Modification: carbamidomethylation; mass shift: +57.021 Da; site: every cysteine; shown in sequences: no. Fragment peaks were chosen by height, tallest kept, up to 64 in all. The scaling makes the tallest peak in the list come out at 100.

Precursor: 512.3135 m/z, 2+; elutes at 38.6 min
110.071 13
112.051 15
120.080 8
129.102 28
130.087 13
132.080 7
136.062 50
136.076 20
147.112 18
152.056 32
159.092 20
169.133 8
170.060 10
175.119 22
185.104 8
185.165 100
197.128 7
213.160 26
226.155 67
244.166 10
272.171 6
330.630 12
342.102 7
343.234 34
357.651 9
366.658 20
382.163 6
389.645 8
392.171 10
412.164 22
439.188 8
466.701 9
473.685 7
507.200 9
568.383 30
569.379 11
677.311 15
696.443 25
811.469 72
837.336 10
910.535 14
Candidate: LVDGAPKPVK
Probability: 99%
Modified residues: none
Chemical formula: C47H82N12O13
Calculated mass: 1022.6124 Da
Precursor error: +0.0 ppm
Cleavages seen: 6 of 9
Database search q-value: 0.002
From protein: Large ribosomal subunit protein bL12 (rplL, Q1LI19)
Specificity: one end was not made by the enzyme
Order taken from the database: G4-A5, P6-K7, P8-V9
Identified fragments:
mz,ion
129.102,y1-18
130.087,y1-17
147.112,y1
169.133,int. PV-28
185.165,a2
197.128,int. PV
213.160,b2
226.155,int. PK
343.234,y3
568.383,y5
696.443,y7
811.469,y8
910.535,y9

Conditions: The material is from Cupriavidus metallidurans CH34. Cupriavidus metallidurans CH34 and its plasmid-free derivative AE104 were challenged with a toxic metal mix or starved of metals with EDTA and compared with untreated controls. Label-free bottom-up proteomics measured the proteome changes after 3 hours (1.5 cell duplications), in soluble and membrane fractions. The sample: medium: Tris-buffered mineral salt medium with sodium gluconate. The digesting enzyme was trypsin. Fragmentation: HCD; instrument: Orbitrap Exploris 480.